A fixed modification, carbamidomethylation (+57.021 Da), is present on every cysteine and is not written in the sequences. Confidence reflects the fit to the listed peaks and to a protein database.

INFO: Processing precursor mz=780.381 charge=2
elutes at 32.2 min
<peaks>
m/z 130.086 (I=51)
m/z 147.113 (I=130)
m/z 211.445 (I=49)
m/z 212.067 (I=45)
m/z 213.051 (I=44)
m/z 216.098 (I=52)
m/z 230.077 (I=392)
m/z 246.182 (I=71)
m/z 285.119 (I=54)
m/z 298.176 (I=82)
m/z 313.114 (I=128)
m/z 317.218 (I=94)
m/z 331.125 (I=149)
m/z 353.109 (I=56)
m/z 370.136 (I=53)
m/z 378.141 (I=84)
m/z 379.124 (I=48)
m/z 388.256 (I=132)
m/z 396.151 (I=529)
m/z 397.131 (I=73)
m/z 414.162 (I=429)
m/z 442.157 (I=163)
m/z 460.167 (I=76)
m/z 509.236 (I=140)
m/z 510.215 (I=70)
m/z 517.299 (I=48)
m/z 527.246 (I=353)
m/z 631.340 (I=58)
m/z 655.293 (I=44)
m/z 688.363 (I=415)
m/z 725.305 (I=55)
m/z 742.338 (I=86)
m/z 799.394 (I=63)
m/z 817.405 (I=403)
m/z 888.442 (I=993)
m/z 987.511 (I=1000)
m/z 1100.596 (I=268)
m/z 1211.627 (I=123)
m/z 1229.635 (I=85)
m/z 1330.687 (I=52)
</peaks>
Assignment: DNTT(fo)IVAEGNEAAVK, 90%
Formula: C64H106N18O27 | Calculated monoisotopic mass: 1558.7475 Da | Matched intensity: 70% | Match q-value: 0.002 | Protein: Chaperonin GroEL 1 (groEL1, Q05972) | Neutral mass: 1558.747 Da
Peak identities: y1-NH3 at 130.086; y1 at 147.113; b2-H2O at 212.067; b2-NH3 at 213.051; int. NT at 216.098; b2 at 230.077; y2 at 246.182; b3-H2O at 313.114; y3 at 317.218; b3 at 331.125; y4 at 388.256; b4-H2O at 442.157; b4 at 460.167; y5 at 517.299; y6 at 631.340; b6-NH3 at 655.293; y7 at 688.363; y8-H2O at 799.394; y8 at 817.405; y9 at 888.442; y10 at 987.511; y11 at 1100.596; y12-H2O at 1211.627; y12 at 1229.635; y13 at 1330.687

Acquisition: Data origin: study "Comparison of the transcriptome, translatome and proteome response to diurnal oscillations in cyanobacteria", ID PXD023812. organism=Synechocystis sp. PCC 6803 substr. GT-I. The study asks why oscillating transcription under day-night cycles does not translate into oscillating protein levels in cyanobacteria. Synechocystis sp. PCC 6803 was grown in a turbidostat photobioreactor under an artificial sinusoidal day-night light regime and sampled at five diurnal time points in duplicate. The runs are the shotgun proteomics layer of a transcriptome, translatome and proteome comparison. Sample conditions: strain: PCC 6803 substrain GT-I; material: cells; medium: BG-11; setting: turbidostat photobioreactor, artificial day-night light regime, 7% CO2. Peptides were generated by digestion with trypsin. Instrument: Q Exactive HF (fragmentation by HCD).